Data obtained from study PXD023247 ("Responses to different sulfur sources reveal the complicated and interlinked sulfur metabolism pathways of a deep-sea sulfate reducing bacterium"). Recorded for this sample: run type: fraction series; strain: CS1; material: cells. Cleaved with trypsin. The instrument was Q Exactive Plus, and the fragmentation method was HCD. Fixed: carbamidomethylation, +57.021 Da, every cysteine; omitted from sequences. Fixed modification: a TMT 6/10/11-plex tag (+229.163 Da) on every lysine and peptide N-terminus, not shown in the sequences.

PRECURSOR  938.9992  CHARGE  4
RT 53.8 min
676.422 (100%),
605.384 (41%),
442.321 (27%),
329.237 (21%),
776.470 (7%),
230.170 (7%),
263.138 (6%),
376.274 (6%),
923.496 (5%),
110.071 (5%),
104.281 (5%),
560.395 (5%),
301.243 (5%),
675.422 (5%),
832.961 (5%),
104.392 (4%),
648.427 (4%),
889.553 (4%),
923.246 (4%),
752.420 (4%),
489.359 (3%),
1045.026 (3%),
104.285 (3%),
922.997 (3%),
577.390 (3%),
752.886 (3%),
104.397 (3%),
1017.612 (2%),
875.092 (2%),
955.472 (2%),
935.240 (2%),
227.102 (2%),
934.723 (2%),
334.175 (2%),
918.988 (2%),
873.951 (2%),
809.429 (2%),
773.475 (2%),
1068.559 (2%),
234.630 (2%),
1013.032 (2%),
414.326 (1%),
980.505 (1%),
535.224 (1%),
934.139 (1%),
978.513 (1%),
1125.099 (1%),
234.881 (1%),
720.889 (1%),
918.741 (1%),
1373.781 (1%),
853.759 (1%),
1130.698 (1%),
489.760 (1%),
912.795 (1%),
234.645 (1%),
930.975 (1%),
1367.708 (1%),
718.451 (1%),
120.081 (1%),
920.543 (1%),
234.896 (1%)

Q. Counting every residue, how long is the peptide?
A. Residues: 29.

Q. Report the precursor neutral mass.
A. The calculation (m/z − 1.00728) × 4 returns 3751.968 Da.

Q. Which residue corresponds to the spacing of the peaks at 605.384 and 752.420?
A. gap=147.036; residue=methionine (M) with oxidation; residue mass=147.035

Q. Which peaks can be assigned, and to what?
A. 110.071: Imm-H, 120.081: Imm-F, 230.170: cleaved tag, 376.274: y1, 489.359: y2, 535.224: internal PGHGGE, 560.395: y3, 577.390: a3, 605.384: b3, 675.422: y4, 752.420: b4, 752.886: b10++, 776.470: y5, 809.429: b11++, 832.961: y14++, 873.951: b12++, 875.092: b21+++, 889.553: y6, 912.795: b22+++, 922.997: precursor-CH4SO++++, 923.246: precursor-CH4SO++++ isotope, 923.496: precursor-CH4SO++++ 2nd isotope, 930.975: b13++, 955.472: b23+++, 978.513: b6, 980.505: b14++, 1017.612: y7, 1045.026: b15++, 1068.559: y18++, 1125.099: y19++, 1130.698: y8, 1367.708: b9, 1373.781: y11

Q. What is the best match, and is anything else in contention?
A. YVLM[+15.9949]PEIFEHLENVEPGHGGEIQLTDALK, 98%

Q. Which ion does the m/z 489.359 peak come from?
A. The identity of the m/z 489.359 peak is y2: the last 2 residues (LK), charge 1+.